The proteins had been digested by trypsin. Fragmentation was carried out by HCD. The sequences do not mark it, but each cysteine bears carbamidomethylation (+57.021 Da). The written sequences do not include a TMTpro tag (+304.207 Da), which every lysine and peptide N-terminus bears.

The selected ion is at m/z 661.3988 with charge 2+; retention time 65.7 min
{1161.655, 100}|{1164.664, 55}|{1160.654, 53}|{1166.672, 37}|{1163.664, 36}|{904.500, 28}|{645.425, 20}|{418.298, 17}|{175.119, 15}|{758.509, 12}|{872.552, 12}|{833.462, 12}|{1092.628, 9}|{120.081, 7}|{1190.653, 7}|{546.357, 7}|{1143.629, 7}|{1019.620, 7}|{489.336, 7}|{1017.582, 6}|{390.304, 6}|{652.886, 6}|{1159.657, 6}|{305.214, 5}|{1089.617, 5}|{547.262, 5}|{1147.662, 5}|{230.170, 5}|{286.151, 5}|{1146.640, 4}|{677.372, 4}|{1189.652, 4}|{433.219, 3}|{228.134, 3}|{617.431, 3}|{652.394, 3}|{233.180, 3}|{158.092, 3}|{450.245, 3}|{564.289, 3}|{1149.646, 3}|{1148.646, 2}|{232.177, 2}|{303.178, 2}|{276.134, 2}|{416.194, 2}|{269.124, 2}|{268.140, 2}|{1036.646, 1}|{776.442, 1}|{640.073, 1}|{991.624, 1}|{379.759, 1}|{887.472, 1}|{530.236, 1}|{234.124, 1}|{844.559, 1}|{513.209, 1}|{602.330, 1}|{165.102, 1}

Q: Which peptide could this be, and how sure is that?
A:
  LAGVINFQR 0.99

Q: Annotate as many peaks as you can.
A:
y1 +R: 175.119
y2 +Q: 303.178
y3 +F: 450.245
y4 +N: 564.289
y5 +I: 677.372
y6 +V: 776.442
y7 +G: 833.462
y8 +A: 904.500
b1 +L: 418.298
b2 +A: 489.336
b3 +G: 546.357
b4 +V: 645.425
b5 +I: 758.509
b6 +N: 872.552
b7 +F: 1019.620
y1-NH3: 158.092
y2-NH3: 286.151
y3-NH3: 433.219
y4-NH3: 547.262
y8-NH3: 887.472
a1: 390.304
a4: 617.431
a6: 844.559
a7: 991.624
precursor-H2O^2+: 652.394
precursor-NH3^2+: 652.886
internal AGV: 228.134
imm(F): 120.081
whole tag: 305.214

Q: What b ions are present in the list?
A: b1, b2, b3, b4, b5, b6 and b7.

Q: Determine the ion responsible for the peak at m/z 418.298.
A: The ion observed at m/z 418.298 is b1. It represents the first residue (L), charge 1+.

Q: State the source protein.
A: 26S proteasome non-ATPase regulatory subunit 12 (Psmd12, Q9D8W5), residues 409 to 417.

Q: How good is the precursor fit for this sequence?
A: The calculated value is m/z 661.3992, and the resulting error is -0.6 ppm.